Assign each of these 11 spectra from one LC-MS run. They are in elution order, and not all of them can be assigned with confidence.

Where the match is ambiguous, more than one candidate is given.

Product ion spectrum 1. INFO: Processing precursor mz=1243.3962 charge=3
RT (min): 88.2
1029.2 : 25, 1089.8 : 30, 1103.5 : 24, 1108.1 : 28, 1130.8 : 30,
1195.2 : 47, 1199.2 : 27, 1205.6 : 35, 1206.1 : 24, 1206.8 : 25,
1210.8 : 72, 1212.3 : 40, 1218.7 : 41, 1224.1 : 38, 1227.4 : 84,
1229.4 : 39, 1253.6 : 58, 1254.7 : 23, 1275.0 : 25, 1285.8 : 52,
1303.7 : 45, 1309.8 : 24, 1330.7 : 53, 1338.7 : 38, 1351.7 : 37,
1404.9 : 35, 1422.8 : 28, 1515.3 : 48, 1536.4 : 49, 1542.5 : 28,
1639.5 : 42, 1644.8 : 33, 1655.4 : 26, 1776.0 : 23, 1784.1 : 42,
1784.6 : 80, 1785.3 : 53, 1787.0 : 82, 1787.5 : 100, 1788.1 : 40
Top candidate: (tmtpro)-K(tmtpro)TAALQ(deam)NVNISGSFELQLYTGK(tmtpro)K(tmtpro)
Estimated confidence: 25%
Runners-up: (tmtpro)-K(tmtpro)TAALQNVN(deam)ISGSFELQLYTGK(tmtpro)K(tmtpro) 15%; (tmtpro)-K(tmtpro)TAALQN(deam)VNISGSFELQLYTGK(tmtpro)K(tmtpro) 10%; (tmtpro)-K(tmtpro)TAALQNVNISGSFELQ(deam)LYTGK(tmtpro)K(tmtpro) 5%
The peaks do not settle the modification site.
Peak annotations (first sequence): y17^2 1253.6 | b17^2 1206.1 | b22^2 1639.5

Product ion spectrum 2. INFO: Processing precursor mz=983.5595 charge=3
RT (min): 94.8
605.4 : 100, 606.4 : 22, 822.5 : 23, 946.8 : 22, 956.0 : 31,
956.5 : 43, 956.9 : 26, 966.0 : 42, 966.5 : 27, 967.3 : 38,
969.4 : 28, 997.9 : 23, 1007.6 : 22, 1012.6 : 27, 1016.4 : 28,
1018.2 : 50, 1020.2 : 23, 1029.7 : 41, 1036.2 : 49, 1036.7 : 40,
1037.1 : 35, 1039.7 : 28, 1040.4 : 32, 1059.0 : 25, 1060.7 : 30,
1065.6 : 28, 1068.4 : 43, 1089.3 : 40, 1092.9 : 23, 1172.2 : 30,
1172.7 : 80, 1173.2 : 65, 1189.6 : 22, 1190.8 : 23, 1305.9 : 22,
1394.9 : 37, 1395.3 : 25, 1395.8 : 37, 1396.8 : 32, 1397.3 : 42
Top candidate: (tmtpro)-ASQGISSWLAWYQQ(deam)K(tmtpro)PGK(tmtpro)
Estimated confidence: 10%
Runners-up: (tmtpro)-ASQGISSWLAWYQ(deam)QK(tmtpro)PGK(tmtpro) 10%; (tmtpro)-ASQGISSWLAWYQQK(tmtpro)PGK(tmtpro) isolated at M+1 5%
Peak annotations (first sequence): y3 605.4 | y8^2 822.5 | y11^2 1007.6 | b10 1305.9 | b14^2 956.5 | b15^2 1172.7 | y3+i 606.4

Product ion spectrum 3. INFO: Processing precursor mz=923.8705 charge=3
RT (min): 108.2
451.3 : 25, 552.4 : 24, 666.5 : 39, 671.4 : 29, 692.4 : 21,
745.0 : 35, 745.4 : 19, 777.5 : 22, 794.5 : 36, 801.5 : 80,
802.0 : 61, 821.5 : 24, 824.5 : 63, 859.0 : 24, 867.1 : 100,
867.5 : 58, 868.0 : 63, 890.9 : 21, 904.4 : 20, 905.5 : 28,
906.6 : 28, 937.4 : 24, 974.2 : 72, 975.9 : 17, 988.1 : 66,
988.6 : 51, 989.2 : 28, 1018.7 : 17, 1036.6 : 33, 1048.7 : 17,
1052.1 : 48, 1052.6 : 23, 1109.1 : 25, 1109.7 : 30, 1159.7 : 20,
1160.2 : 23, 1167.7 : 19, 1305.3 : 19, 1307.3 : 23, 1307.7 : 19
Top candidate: (tmtpro)-FNK(tmtpro)PFVFLMIEQNTK(tmtpro) isolated at M+1
Estimated confidence: 85%
Runners-up: -
Peak annotations: y1 451.3 | y2 552.4 | y3 666.5 | y4 794.5 | y6 1036.6 | y7 1167.7 | b6^2 671.4 | b7^2 745.0 | b8^2 801.5 | b9^2 867.1 | b11^2 988.1 | b12^2 1052.1 | b13^2 1109.1 | y4-17 777.5 | y5-18 905.5

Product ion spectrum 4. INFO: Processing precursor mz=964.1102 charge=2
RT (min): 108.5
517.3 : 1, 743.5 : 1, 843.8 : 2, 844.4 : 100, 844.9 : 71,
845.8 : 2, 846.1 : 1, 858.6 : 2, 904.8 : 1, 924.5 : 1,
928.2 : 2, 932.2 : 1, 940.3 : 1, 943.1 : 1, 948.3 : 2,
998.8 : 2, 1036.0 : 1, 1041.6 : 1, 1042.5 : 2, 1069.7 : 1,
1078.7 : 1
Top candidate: (tmtpro)-LVLLN(deam)AIYLSAK(tmtpro)
Estimated confidence: 80%
Runners-up: -
Peak annotations: y6 998.8 | b7 1042.5

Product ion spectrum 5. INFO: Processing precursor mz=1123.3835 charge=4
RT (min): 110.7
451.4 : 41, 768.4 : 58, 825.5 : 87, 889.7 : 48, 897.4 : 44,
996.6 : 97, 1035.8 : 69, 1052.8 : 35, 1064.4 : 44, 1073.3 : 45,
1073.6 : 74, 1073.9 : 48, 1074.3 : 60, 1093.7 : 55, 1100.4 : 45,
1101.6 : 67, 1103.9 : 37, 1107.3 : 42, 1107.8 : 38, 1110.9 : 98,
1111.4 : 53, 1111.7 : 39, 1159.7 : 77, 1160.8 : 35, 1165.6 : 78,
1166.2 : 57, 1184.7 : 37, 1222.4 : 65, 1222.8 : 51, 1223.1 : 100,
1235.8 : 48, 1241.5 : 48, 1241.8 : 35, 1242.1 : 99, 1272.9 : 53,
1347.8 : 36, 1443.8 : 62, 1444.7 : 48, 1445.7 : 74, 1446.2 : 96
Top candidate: (tmtpro)-GNSIFGLAPMLSDTDK(tmtpro)K(tmtpro)PFTAILYGNGPGYK(tmtpro) isolated at M+1
Estimated confidence: 85%
Runners-up: -
Peak annotations: y1 451.4 | y4 768.4 | y5 825.5 | y7 996.6 | y8 1159.7 | y16^3 889.7 | b22^3 1073.6 | b25^3 1184.7 | y8+i 1160.8

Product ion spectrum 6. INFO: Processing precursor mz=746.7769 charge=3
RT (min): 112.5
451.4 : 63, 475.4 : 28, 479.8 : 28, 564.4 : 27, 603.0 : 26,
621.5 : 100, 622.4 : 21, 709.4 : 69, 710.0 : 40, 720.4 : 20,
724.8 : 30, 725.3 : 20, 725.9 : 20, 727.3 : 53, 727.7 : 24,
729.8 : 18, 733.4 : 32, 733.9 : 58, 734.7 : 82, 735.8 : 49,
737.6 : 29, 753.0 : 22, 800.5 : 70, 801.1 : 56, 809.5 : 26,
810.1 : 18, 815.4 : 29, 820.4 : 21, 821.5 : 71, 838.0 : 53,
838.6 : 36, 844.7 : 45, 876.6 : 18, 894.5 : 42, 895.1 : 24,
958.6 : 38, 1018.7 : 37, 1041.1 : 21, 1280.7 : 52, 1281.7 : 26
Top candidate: (tmtpro)-GIPFLADYVHSLGLK(tmtpro)
Estimated confidence: 99%
Runners-up: -
Peak annotations: y1 451.4 | y2 564.4 | y3 621.5 | y4 734.7 | y5 821.5 | y6 958.6 | y6^2 479.8 | b2 475.4 | b7 1018.7 | b9 1280.7 | b10^2 709.4 | b11^2 753.0 | b12^2 809.5 | b13^2 838.0 | b14^2 894.5 | b12-18^2 800.5 | y3+i 622.4 | y4+i 735.8 | b9+i 1281.7

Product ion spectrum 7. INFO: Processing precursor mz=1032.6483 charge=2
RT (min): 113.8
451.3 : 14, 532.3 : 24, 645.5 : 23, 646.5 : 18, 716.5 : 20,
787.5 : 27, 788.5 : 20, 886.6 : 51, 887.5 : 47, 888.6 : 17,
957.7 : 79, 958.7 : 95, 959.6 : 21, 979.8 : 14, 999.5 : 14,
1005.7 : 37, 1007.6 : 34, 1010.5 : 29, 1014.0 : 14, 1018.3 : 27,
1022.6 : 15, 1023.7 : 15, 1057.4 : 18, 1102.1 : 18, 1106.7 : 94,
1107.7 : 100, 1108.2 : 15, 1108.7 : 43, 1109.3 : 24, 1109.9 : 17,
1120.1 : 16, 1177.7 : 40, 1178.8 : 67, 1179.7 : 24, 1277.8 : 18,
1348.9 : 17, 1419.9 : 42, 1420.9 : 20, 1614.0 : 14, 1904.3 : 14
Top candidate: (tmtpro)-NLIAAVAPGAFLGLK(tmtpro) isolated at M+1
Estimated confidence: 99%
Runners-up: -
Peak annotations: y1 451.3 | y8 1106.7 | y9 1177.7 | b2 532.3 | b3 645.5 | b4 716.5 | b5 787.5 | b6 886.6 | b7 957.7

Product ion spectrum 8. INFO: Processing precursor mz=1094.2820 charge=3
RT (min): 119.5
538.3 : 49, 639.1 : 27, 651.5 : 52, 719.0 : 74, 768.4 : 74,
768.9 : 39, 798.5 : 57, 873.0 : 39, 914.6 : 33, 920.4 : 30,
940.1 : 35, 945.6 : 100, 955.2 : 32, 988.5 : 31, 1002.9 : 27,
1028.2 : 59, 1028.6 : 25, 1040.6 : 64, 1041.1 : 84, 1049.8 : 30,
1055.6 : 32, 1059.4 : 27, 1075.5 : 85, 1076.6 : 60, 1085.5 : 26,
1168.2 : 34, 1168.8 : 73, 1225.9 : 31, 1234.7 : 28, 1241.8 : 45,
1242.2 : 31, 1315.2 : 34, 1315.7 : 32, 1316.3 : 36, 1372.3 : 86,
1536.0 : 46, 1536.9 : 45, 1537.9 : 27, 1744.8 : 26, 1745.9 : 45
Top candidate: (tmtpro)-FNRPFLMIIVPMDTQNIFFISK(tmtpro) isolated at M+1
Estimated confidence: 80%
Runners-up: -
Peak annotations: y2 538.3 | y3 651.5 | y4 798.5 | y5 945.6 | y12 1744.8 | y12^2 873.0 | b9^2 719.0 | b10 1536.0 | b10^2 768.4 | b13^2 940.1 | b17^2 1168.2 | b18^2 1241.8 | b19^2 1315.2 | b10+i 1536.9

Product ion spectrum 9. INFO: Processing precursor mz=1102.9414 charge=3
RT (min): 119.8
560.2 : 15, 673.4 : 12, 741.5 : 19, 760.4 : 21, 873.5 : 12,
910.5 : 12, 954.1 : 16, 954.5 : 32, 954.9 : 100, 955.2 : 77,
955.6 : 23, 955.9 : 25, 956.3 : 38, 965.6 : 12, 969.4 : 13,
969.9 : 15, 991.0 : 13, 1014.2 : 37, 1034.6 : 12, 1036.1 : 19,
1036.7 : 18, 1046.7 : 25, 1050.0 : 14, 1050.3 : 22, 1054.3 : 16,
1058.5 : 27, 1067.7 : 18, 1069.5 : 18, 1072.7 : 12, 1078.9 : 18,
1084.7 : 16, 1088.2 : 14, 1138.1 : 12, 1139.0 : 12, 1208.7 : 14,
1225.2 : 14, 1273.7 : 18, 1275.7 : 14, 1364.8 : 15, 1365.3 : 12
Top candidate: (tmtpro)-SSMSPTTNVLLSPLSVATALSALSLGAEQR isolated at M+1
Estimated confidence: 60%
Runners-up: -
Peak annotations: y5 560.2 | y6 673.4 | y7 760.4 | y8 873.5 | b15^2 910.5 | b20^2 1138.1 | b23^2 1273.7 | b19-18^2 1072.7 | b25-18^2 1364.8

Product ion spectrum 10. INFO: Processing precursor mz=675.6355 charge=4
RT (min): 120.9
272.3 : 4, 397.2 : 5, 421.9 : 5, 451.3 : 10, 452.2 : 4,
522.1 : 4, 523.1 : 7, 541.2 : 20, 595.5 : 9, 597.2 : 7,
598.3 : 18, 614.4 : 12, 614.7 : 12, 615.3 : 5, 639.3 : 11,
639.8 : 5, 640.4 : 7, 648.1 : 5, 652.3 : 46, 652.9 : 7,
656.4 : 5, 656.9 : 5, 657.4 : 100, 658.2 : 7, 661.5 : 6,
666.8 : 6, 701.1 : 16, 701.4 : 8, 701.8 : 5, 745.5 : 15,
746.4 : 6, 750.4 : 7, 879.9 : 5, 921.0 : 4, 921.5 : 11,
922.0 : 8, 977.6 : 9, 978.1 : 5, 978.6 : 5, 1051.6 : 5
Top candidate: (tmtpro)-ELDRDTVFALVNYIFFK(tmtpro) isolated at M+1
Estimated confidence: 70%
Runners-up: -
Peak annotations: y1 451.3 | y2 598.3 | y3 745.5 | b13^2 921.5 | b14^2 977.6 | y1+i 452.2 | y3+i 746.4

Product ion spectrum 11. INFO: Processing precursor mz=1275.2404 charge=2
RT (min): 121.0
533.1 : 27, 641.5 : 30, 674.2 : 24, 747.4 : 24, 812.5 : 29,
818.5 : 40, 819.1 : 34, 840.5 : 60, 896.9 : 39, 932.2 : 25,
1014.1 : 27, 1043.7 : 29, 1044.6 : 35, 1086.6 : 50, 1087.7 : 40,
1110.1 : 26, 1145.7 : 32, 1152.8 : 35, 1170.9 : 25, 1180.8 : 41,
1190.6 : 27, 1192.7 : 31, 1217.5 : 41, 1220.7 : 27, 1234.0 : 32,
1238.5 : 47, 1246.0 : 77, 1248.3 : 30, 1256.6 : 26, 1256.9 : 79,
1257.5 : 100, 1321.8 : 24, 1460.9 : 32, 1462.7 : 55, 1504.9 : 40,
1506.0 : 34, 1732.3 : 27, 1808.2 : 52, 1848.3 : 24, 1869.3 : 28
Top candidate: (tmtpro)-DGLLDLLGDVFFVVPALITAR isolated at M+1
Estimated confidence: 85%
Runners-up: -
Peak annotations: y8 840.5 | y10 1086.6 | y11 1234.0 | y14 1504.9 | b5 818.5 | b7 1044.6 | b11 1462.7 | b14 1808.2 | y10+i 1087.7 | y14+i 1506.0

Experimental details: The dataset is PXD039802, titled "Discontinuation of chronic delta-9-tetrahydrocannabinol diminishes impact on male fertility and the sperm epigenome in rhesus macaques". Species of origin: Macaca mulatta. The sample: run type: fraction series; material: seminal fluid; mixed conditions: pre-THC, moderate THC, heavy THC and post-discontinuation samples plus pooled reference. Proteolysis: trypsin. For these measurements the instrument was Orbitrap Fusion. Fragment tolerance: 0.5 m/z.